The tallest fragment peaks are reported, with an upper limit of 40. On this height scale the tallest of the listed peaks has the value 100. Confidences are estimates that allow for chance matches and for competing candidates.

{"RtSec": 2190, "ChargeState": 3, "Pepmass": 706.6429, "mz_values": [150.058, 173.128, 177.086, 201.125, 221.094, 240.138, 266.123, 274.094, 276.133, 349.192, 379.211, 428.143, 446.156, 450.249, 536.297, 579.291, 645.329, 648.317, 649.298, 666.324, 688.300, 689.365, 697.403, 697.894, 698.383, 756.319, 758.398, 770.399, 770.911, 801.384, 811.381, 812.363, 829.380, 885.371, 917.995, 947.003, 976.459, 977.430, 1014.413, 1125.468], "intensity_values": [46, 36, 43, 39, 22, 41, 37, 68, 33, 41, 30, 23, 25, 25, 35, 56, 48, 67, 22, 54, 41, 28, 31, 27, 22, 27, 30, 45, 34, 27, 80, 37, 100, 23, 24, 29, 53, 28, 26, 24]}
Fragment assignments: 150.058 -> y1+ +M; 221.094 -> y2+ +A; 349.192 -> y3+ +K; 756.319 -> y6+ +DYE; 885.371 -> y7+ +E; 1014.413 -> y8+ +E; 266.123 -> b2+ +HQ; 379.211 -> b3+ +I; 450.249 -> b4+ +A; 579.291 -> b5+ +E; 666.324 -> b6+ +S; 829.380 -> b7+ +Y; 976.459 -> b8+ +F; 648.317 -> b6-H2O+; 649.298 -> b6-NH3+; 811.381 -> b7-H2O+; 812.363 -> b7-NH3+; 276.133 -> int. FQ
Potential peptides:
  HQIAESYFQEEDYEKAM, probability 0.99
Calculated monoisotopic mass: 2116.9048 Da | Mass error: +1.0 ppm | Explained intensity: 51% | Cleavages seen: 13 of 16 | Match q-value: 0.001 | Source protein: Consortin (CNST, Q6PJW8) | Protein positions: 194-210 | Taxon: Homo sapiens | Measured neutral mass: 2116.907 Da | Order not fixed by the main ion series: H1-Q2, D12-E14

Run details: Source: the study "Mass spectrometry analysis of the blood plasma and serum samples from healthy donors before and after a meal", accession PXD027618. Sample: Homo sapiens. The sample: material: blood serum; clinical group: healthy; extract: endogenous peptides (below 10 kDa ultrafiltrate, C18 desalted). The workflow contained no protease digestion step. Recorded on Q Exactive HF.